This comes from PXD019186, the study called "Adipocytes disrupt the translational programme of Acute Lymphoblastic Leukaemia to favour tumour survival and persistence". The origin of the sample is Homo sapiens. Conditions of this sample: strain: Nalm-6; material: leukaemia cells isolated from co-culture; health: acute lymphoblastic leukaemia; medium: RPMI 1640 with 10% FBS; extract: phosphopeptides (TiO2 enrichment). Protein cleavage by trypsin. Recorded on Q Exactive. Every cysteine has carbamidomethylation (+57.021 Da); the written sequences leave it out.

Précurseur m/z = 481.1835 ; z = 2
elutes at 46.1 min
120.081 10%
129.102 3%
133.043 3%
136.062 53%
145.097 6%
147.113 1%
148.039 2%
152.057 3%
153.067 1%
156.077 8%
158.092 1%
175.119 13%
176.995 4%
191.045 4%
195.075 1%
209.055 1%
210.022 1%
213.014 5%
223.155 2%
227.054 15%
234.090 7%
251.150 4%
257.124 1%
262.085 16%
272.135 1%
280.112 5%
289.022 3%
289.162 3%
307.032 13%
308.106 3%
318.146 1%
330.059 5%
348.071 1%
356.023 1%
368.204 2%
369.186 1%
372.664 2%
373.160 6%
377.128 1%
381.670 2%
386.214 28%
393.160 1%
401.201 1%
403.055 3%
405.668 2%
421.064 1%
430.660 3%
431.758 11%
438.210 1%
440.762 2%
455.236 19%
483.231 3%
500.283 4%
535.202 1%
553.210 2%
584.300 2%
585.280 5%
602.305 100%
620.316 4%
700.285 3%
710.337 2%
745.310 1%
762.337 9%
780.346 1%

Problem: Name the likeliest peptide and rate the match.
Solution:
1) TCFS(ph)PNR, probability 0.99

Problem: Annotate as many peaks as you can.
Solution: 175.119 y1, 289.162 y2, 386.214 y3, 553.210 y4, 700.285 y5, 430.660 y6++, 262.085 b2, 158.092 y1-NH3, 272.135 y2-NH3, 368.204 y3-H2O, 369.186 y3-NH3, 455.236 y4-H3PO4, 535.202 y4-H2O, 602.305 y5-H3PO4, 762.337 y6-H3PO4, 381.670 y6-H3PO4++, 234.090 a2, 280.112 internal-CF-CO, 308.106 internal-CF, 120.081 imm(F), 133.043 imm(C(cam))

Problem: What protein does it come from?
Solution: Eukaryotic translation initiation factor 3 subunit F (EIF3F, O00303), residues 255 to 261.

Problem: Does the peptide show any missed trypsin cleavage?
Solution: None were missed.

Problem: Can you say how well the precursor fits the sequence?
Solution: A theoretical m/z of 481.1835 puts the error at 0.0 ppm.

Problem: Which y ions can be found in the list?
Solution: y1, y2, y3, y4, y5 and y6.